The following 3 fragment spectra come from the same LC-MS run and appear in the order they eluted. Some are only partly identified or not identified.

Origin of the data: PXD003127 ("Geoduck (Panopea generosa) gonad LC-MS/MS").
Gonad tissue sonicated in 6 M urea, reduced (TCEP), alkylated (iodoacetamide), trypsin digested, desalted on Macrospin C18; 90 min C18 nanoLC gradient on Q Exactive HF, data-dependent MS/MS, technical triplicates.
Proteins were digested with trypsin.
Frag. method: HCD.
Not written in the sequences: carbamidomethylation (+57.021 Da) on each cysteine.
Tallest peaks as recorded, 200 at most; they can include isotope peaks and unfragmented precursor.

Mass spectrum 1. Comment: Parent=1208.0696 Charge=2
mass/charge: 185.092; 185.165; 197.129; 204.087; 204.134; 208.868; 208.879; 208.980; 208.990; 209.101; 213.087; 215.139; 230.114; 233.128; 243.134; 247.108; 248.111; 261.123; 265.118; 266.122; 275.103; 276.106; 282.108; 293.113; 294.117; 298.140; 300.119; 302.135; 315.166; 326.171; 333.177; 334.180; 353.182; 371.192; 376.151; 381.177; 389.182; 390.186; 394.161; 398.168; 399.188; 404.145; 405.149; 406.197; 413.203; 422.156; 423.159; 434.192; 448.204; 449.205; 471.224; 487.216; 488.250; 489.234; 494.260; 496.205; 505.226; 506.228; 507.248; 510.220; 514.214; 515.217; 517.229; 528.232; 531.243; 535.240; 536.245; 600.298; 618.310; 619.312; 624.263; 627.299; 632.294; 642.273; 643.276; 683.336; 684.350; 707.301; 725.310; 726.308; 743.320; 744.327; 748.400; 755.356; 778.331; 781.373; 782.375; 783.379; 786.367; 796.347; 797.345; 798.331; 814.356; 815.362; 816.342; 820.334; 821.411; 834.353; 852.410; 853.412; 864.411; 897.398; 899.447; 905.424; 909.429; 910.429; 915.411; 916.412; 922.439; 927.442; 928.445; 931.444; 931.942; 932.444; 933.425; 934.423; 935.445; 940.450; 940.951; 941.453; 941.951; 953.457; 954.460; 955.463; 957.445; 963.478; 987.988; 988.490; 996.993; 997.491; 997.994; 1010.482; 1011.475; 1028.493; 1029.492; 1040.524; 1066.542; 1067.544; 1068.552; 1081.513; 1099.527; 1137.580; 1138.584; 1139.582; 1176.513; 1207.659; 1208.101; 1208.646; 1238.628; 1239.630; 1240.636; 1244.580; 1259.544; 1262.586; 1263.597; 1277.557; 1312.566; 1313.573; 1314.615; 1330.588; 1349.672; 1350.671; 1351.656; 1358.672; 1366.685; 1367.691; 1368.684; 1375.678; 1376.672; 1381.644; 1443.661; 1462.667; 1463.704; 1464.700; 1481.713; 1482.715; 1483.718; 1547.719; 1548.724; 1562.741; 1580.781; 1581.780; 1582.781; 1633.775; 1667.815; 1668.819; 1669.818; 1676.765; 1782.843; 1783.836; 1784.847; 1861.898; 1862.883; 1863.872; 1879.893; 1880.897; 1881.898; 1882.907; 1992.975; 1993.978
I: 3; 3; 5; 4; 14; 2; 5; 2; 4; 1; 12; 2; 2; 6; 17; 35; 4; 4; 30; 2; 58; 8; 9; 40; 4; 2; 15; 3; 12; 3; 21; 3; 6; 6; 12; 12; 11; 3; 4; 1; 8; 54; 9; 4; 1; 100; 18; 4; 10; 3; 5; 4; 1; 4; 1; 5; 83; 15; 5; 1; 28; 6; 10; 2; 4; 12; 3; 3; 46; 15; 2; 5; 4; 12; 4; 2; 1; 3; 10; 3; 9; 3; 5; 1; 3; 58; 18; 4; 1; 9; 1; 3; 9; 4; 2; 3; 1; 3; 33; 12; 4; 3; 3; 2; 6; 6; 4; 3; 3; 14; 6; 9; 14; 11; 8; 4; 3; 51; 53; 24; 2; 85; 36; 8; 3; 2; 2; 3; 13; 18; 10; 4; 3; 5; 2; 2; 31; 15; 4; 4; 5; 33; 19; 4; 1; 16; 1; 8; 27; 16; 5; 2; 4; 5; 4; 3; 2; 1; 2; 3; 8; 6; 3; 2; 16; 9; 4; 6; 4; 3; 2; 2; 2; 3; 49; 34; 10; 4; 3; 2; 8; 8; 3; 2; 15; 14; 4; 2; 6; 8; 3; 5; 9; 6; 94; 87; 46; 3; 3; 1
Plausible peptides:
1) EYELPDSVDQSAITAYIGEEGK picked at isotope +1 (99%)
Molecular formula: C105H160N24O41
Annotation: 185.092 internal PD-28, 197.129 internal IT-18, 204.134 y2, 213.087 internal PD, 215.139 internal IT, 243.134 internal EL, 265.118 a2, 266.122 a2 13C, 275.103 b2-18, 276.106 b2-18 13C, 282.108 internal PDS-18, 293.113 b2, 294.117 b2 13C, 300.119 internal PDS, 302.135 internal DSV, 315.166 y3-18, 326.171 internal LPD, 333.177 y3, 334.180 y3 13C, 394.161 a3, 399.188 internal PDSV, 404.145 b3-18, 405.149 b3-18 13C, 406.197 internal YEL, 413.203 internal LPDS, 422.156 b3, 423.159 b3 13C, 507.248 a4, 514.214 internal PDSVD, 515.217 internal PDSVD 13C, 517.229 b4-18, 535.240 b4, 536.245 b4 13C, 632.294 b5, 642.273 internal PDSVDQ, 643.276 internal PDSVDQ 13C, 816.342 b7-18, 834.353 b7, 905.424 a8, 915.411 b8-18, 916.412 b8-18 13C, 931.444 y18-18^2, 931.942 y18-17^2, 932.444 y18-17^2 13C, 933.425 b8, 934.423 b8 13C, 940.450 y18^2, 940.951 y18^2 13C, 941.453 y18^2 13C2, 941.951 y18^2 13C3, 987.988 y19-18^2, 988.490 y19-18^2 13C, 996.993 y19^2, 997.491 y19^2 13C, 997.994 y19^2 13C2, 1176.513 b10, 1238.628 y12, 1239.630 y12 13C, 1240.636 y12 13C2, 1349.672 y13-17, 1350.671 y13-17 13C, 1366.685 y13, 1367.691 y13 13C, 1368.684 y13 13C2, 1463.704 y14-18, 1464.700 y14-18 13C, 1481.713 y14, 1482.715 y14 13C, 1483.718 y14 13C2, 1580.781 y15, 1581.780 y15 13C, 1582.781 y15 13C2, 1667.815 y16, 1668.819 y16 13C, 1669.818 y16 13C2, 1782.843 y17, 1783.836 y17 13C, 1784.847 y17 13C2, 1861.898 y18-18, 1862.883 y18-17, 1863.872 y18-17 13C, 1879.893 y18, 1880.897 y18 13C, 1881.898 y18 13C2, 1882.907 y18 13C3, 1992.975 y19, 1993.978 y19 13C

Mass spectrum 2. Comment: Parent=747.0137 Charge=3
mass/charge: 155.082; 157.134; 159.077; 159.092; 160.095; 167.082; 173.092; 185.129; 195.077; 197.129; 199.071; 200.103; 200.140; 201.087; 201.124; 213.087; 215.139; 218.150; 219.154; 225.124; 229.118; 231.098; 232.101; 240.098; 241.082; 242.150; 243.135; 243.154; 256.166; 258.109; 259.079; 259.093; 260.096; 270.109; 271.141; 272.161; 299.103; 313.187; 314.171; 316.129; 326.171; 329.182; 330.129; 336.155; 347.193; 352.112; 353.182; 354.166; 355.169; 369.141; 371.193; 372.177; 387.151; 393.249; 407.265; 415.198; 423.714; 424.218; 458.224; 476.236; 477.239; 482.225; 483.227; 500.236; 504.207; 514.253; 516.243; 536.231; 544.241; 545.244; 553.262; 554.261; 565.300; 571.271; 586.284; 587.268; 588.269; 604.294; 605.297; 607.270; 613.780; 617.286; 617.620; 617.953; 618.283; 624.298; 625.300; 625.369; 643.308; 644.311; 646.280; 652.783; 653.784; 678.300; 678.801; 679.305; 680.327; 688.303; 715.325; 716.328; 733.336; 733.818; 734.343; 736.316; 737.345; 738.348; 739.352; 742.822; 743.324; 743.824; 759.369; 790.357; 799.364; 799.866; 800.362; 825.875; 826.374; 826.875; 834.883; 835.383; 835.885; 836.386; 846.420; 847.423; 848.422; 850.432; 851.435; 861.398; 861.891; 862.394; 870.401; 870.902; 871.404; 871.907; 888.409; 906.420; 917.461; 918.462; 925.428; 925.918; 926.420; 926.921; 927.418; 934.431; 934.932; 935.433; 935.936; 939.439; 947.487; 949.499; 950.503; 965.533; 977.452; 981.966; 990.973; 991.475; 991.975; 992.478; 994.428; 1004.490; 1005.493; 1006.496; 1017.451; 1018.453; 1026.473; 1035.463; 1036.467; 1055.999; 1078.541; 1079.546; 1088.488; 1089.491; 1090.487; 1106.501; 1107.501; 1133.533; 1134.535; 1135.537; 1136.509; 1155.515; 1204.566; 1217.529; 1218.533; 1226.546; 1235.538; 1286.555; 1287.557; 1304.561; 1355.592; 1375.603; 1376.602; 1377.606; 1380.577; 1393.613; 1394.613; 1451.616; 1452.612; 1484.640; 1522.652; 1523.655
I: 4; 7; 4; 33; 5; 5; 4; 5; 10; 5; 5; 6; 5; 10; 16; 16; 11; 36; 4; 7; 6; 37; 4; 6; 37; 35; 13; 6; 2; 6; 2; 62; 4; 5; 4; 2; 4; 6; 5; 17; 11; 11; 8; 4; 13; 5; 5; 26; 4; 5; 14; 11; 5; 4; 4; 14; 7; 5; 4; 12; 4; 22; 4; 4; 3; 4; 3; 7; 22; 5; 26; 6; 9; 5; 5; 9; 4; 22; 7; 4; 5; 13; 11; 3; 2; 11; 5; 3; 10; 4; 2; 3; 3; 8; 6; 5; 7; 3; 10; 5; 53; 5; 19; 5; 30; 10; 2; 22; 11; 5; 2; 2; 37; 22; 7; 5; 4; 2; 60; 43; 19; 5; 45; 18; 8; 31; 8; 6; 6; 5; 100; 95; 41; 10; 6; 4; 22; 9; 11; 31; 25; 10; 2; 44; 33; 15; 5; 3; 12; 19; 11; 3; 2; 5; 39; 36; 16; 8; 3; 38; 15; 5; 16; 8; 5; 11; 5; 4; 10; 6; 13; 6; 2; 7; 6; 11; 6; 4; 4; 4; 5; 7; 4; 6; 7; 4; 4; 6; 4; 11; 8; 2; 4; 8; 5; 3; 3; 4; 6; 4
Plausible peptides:
1) EELQAALEEAESALEQEEAK plus a sodium ion in place of a proton (+21.982 Da), site not determined (90%)
Annotation: 157.134 internal AL-28, 159.077 internal SA, 173.092 internal AE-28, 185.129 internal AL, 200.103 internal QA, 200.140 y2-18, 201.087 internal AE, 201.124 y2-17, 215.139 internal EL-28, 218.150 y2, 219.154 y2 13C, 225.124 internal EL-18, 231.098 a2, 232.101 a2 13C, 240.098 internal EQ-18, 241.082 b2-18, 242.150 internal LQ, 243.135 internal EL, 243.154 internal LQ 13C, 256.166 internal AAL, 258.109 internal EQ, 259.093 b2, 260.096 b2 13C, 271.141 internal QAA, 272.161 internal SAL, 313.187 internal LQA, 314.171 internal ALE, 329.182 y3-18, 330.129 internal EEA, 347.193 y3, 352.112 internal EE(na)A, 353.182 internal ELQ-18, 354.166 b3-18, 355.169 b3-18 13C, 369.141 internal EQE-18, 371.193 internal ELQ, 372.177 b3, 387.151 internal EQE, 415.198 y7-17^2, 423.714 y7^2, 424.218 y7^2 13C, 458.224 y4-18, 476.236 y4, 477.239 y4 13C, 482.225 b4-18, 483.227 b4-18 13C, 500.236 b4, 553.262 b5-18, 554.261 b5-18 13C, 571.271 b5, 586.284 y5-18, 587.268 y5-17, 588.269 y5-17 13C, 604.294 y5, 605.297 y5 13C, 624.298 b6-18, 625.300 b6-18 13C, 678.300 y12^2, 678.801 y12^2 13C, 679.305 y12^2 13C2, 715.325 y6-18, 716.328 y6-18 13C, 733.336 y6, 733.818 y13-18^2, 734.343 y6 13C, 742.822 y13^2, 743.324 y13^2 13C, 743.824 y13^2 13C2, 790.357 y14-18^2, 799.364 y14^2, 799.866 y14^2 13C, 800.362 y14^2 13C2, 825.875 y15-18^2, 826.374 y15-18^2 13C, 826.875 y15-18^2 13C2, 834.883 y15^2, 835.383 y15^2 13C, 835.885 y15^2 13C2, 836.386 y15^2 13C3, 846.420 y7, 847.423 y7 13C, 848.422 y7 13C2, 861.398 y16-18^2, 870.401 y16^2, 870.902 y16^2 13C, 871.404 y16^2 13C2, 871.907 y16^2 13C3, 917.461 y8, 918.462 y8 13C, 925.428 y17-18^2, 925.918 y17-17^2, 926.420 y17-17^2 13C, 926.921 y17-17^2 13C2, 927.418 y17-17^2 13C3, 934.431 y17^2, 934.932 y17^2 13C, 935.433 y17^2 13C2, 935.936 y17^2 13C3, 981.966 y18-18^2, 990.973 y18^2, 991.475 y18^2 13C, 991.975 y18^2 13C2, 992.478 y18^2 13C3, 1004.490 y9, 1005.493 y9 13C, 1006.496 y9 13C2, 1017.451 b9-18, 1018.453 b9-18 13C, 1035.463 b9, 1036.467 b9 13C, 1088.488 b10-18, 1089.491 b10-18 13C, 1090.487 b10-18 13C2, 1106.501 b10, 1107.501 b10 13C, 1133.533 y10, 1134.535 y10 13C, 1135.537 y10 13C2, 1204.566 y11, 1217.529 b11-18, 1218.533 b11-18 13C, 1235.538 b11, 1304.561 b12-18, 1355.592 y12, 1375.603 b13-18, 1376.602 b13-18 13C, 1377.606 b13-18 13C2, 1393.613 b13, 1394.613 b13 13C, 1484.640 y13

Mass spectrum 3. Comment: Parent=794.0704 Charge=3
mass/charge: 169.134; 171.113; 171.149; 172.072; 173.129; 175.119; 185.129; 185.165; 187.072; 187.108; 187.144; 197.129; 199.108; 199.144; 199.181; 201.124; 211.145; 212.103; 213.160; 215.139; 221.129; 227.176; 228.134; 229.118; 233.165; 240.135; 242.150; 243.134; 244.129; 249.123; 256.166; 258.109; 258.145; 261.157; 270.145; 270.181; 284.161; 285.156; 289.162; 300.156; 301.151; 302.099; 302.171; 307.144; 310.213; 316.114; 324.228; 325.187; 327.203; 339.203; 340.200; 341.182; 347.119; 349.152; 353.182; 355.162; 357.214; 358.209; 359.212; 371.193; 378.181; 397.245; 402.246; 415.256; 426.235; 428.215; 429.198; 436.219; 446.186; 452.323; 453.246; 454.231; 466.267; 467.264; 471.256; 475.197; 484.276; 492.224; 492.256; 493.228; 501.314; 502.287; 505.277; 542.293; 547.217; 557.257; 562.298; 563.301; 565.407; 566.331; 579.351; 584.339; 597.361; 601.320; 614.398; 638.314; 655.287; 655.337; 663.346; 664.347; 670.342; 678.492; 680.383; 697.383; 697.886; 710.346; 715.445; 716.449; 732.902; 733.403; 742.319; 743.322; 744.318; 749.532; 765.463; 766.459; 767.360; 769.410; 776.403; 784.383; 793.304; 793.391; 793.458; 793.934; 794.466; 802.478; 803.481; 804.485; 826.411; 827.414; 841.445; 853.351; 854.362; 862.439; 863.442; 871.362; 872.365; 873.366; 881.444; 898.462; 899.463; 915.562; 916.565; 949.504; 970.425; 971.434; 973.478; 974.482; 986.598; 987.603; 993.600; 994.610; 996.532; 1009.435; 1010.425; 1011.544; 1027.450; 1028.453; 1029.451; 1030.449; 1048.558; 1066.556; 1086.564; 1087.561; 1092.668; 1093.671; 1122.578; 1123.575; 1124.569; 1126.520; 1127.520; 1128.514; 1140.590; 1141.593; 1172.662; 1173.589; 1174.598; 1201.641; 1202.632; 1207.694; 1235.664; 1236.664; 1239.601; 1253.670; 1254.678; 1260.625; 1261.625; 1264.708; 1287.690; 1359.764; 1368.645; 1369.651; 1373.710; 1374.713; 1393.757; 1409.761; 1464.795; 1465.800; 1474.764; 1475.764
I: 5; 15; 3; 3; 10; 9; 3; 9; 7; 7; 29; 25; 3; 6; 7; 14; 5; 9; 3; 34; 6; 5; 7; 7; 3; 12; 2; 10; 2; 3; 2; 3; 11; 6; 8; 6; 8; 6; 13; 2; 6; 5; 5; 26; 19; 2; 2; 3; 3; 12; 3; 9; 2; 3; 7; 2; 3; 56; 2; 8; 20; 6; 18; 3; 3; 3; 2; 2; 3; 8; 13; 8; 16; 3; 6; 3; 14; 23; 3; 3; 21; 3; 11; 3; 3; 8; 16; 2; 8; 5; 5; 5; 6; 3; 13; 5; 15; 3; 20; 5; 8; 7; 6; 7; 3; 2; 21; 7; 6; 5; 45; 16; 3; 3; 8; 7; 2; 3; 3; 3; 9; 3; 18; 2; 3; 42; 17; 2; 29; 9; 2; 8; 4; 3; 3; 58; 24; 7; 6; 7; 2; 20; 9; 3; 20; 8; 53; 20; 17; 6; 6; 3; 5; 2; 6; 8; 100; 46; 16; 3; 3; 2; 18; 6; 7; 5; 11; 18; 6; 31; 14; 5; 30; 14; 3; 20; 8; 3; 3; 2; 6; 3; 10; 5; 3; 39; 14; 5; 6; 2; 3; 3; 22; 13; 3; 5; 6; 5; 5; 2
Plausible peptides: not identified